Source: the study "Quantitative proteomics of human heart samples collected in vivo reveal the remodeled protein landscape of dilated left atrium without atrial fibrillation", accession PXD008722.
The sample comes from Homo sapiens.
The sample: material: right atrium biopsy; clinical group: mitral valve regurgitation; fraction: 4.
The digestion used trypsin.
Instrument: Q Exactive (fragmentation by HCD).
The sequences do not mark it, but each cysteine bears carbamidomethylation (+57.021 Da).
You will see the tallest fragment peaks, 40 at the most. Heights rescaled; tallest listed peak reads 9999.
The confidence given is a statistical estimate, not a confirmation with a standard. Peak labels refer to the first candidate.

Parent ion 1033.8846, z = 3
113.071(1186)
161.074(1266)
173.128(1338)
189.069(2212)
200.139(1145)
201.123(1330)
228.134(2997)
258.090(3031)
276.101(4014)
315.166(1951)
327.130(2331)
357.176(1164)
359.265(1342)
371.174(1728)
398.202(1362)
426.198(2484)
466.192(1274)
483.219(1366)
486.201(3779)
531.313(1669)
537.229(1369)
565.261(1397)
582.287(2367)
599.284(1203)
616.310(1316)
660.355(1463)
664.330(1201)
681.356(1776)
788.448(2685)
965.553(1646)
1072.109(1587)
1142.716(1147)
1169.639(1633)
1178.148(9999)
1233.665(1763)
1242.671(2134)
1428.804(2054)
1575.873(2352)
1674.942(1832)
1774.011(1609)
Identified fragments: 359.265 [y3 +IVK]; 531.313 [y5 +GD]; 660.355 [y6 +E]; 788.448 [y7 +K]; 1142.716 [y10 +KLI]; 1428.804 [y13 +GND]; 1575.873 [y14 +F]; 1674.942 [y15 +V]; 1774.011 [y16 +V]; 965.553 [y18²⁺ +GV]; 1072.109 [y20²⁺ +NV]; 1178.148 [y22²⁺ +PD]; 1242.671 [y23²⁺ +E]; 189.069 [b2 +GM]; 276.101 [b3 +S]; 616.310 [b6 +LNL]; 1169.639 [y22-NH3²⁺]; 1233.665 [y23-H2O²⁺]; 258.090 [b3-H2O]; 371.174 [b4-H2O]; 486.201 [b5-NH3]; 599.284 [b6-NH3]; 161.074 [a2]; 173.128 [internal SL-CO]; 200.139 [internal LN-CO]; 201.123 [internal SL]; 228.134 [internal LN]; 315.166 [internal SLN]; 327.130 [internal PDN]; 357.176 [internal NLE]; 426.198 [internal PDNV]; 483.219 [internal PDNVG]; 582.287 [internal PDNVGV]
Best hit: GMSLNLEPDNVGVVVFGNDKLIKEGDIVK, probability 0.99
Modifications: none
Chemical formula: C137H227N35O44S
Calculated mass: 3098.6322 Da
Precursor mass error: -0.1 ppm
Backbone bonds with an ion: 15 of 28
Source protein: ATP synthase F(1) complex subunit alpha, mitochondrial (ATP5F1A, P25705)
Precursor neutral mass: 3098.632 Da
Order taken from the database: G1-M2, L4-L6, P8-D9, N10-V11, G12-V13, G17-D19, K20-I22, G25-D26, I27-K29